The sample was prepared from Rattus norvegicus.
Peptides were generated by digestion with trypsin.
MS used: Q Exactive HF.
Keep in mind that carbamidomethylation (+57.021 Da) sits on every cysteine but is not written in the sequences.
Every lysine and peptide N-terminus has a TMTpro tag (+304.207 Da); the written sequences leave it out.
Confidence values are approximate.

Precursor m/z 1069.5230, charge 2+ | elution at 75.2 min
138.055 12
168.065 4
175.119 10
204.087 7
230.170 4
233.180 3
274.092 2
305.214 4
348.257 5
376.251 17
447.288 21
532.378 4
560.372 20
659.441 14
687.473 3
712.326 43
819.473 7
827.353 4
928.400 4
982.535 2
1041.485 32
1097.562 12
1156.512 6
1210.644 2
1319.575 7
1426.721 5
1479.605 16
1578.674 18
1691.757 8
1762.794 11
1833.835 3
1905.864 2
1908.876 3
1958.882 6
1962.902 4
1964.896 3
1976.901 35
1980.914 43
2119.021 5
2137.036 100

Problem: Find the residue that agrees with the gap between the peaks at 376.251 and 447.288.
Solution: gap=71.037; residue=alanine (A); residue mass=71.037

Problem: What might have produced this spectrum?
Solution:
* AAIVCYDLTDSSSFER [firm]

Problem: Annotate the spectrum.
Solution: 175.12 (y1), 712.33 (y6), 827.35 (y7), 928.40 (y8), 1041.49 (y9), 1156.51 (y10), 1319.58 (y11), 1479.61 (y12), 1578.67 (y13), 1691.76 (y14), 1762.79 (y15), 376.25 (b1), 447.29 (b2), 560.37 (b3), 659.44 (b4), 819.47 (b5), 982.54 (b6), 1097.56 (b7), 1210.64 (b8), 1426.72 (b10), 348.26 (a1), 532.38 (a3), 305.21 (whole tag)

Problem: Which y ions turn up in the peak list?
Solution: y1, y6, y7, y8, y9, y10, y11, y12, y13, y14 and y15.

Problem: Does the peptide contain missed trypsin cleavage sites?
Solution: No, none.